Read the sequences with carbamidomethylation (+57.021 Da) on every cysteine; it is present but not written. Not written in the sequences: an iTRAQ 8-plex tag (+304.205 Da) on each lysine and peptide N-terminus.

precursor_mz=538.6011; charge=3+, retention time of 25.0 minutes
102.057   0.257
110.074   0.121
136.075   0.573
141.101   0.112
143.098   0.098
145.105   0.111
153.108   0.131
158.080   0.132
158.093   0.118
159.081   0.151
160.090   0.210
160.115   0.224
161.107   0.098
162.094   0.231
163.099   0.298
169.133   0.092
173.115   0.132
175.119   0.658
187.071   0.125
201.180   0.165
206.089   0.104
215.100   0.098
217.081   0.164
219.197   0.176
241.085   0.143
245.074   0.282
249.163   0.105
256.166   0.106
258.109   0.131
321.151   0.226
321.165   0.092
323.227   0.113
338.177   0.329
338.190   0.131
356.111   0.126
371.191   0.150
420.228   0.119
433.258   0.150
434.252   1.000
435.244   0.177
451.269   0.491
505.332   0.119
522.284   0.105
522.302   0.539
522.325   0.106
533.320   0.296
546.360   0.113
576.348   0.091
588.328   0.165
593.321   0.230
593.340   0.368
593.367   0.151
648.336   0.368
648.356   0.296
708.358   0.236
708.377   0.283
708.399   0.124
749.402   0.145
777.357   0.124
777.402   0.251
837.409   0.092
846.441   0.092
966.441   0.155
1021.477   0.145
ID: EVDEEDAALYR
Certainty: almost certain, 99%
Also possible: none
PTMs: only the fixed ones
Chemical formula: C62[13C]7H108N17[15N]O26
Monoisotopic mass: 1612.7887 Da
Precursor error: -4.5 ppm
Matched intensity: 52%
Source protein: Synembryn (RIC8A, A0ABI7W4X4)
Organism: Felis catus
Residues whose order the peaks leave open: none
Fragment matches: y1 at 175.12; y2 at 338.18; y3 at 451.27; y4 at 522.30; y5 at 593.34; y6 at 708.36; y7 at 837.41; y8 at 966.44; b1 at 434.25; b2 at 533.32; b3 at 648.36; b4 at 777.40; b6 at 1021.48; y1-NH3 at 158.09; y2-NH3 at 321.15; y3-H2O at 433.26; a2 at 505.33; a4 at 749.40; DA internal at 187.07; VD internal at 215.10; AAL internal at 256.17; DAA internal at 258.11; DAAL internal at 371.19; imm(Y) at 136.08

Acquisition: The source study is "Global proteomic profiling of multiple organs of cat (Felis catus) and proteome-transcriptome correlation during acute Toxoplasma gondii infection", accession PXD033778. Material from Felis catus was analysed. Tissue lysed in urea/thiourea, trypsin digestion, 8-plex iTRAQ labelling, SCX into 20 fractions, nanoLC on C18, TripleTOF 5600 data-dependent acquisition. enzyme=trypsin. The experiment used TripleTOF 5600 as its mass spectrometer.